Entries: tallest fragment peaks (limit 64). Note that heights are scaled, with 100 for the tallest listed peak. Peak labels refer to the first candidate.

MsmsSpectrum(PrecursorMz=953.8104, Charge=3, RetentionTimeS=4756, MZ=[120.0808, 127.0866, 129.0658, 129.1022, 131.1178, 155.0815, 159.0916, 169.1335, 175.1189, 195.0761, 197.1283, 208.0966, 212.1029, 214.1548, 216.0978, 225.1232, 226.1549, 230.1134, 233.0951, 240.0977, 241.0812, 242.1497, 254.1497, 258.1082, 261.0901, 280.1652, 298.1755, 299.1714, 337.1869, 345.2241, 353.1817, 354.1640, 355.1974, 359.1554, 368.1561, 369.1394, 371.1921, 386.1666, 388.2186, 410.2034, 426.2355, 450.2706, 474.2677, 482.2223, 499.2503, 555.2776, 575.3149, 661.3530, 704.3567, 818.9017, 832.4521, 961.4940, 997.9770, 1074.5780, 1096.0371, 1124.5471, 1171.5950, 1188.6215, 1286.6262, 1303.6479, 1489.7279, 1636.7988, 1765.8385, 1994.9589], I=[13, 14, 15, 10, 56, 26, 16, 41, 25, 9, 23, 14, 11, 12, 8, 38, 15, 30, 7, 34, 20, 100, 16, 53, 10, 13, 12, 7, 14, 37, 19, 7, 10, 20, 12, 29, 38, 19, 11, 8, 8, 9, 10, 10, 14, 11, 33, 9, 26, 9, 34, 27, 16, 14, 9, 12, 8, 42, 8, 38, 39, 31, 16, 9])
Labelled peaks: 175.12 (y1 +R), 345.22 (y3 +GL), 474.27 (y4 +E), 575.31 (y5 +T), 704.36 (y6 +E), 832.45 (y7 +K), 961.49 (y8 +E), 1074.58 (y9 +L), 1188.62 (y10 +N), 1303.65 (y11 +D), 1489.73 (y12 +W), 1636.80 (y13 +F), 818.90 (y13++), 1765.84 (y14 +E), 1994.96 (y16 +TQ), 997.98 (y16++), 1096.04 (y18++ +PV), 1124.55 (y19++ +G), 242.15 (b2 +LQ), 371.19 (b3 +E), 499.25 (b4 +Q), 1171.60 (y10-NH3), 225.12 (b2-NH3), 353.18 (b3-H2O), 354.16 (b3-NH3), 482.22 (b4-NH3), 214.15 (a2), 127.09 (internal GP-CO), 155.08 (internal GP), 169.13 (internal PV-CO), 197.13 (internal PV), 212.10 (internal TQ-H2O), 230.11 (internal TQ), 240.10 (internal QE-H2O), 254.15 (internal GPV), 258.11 (internal QE), 280.17 (internal PVT-H2O), 298.18 (internal PVT), 299.17 (internal QLG), 355.20 (internal GPVT), 359.16 (internal TQE), 368.16 (internal QEQ-H2O), 386.17 (internal QEQ), 426.24 (internal PVTQ), 555.28 (internal PVTQE), 120.08 (imm(F)), 159.09 (imm(W))
Matches:
1. LQEQLGPVTQEFWDNLEKETEGLR: 0.99
Modifications: none
Calculated monoisotopic mass: 2858.4087 Da
Mass error: +0.3 ppm
Bonds covered: 19 of 23
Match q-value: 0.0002
Order not shown by the fragments: L1-Q2, P7-V8, T9-Q10, G22-L23

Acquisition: Proteins were proteolysed with trypsin. Mass spectrometer: Q Exactive.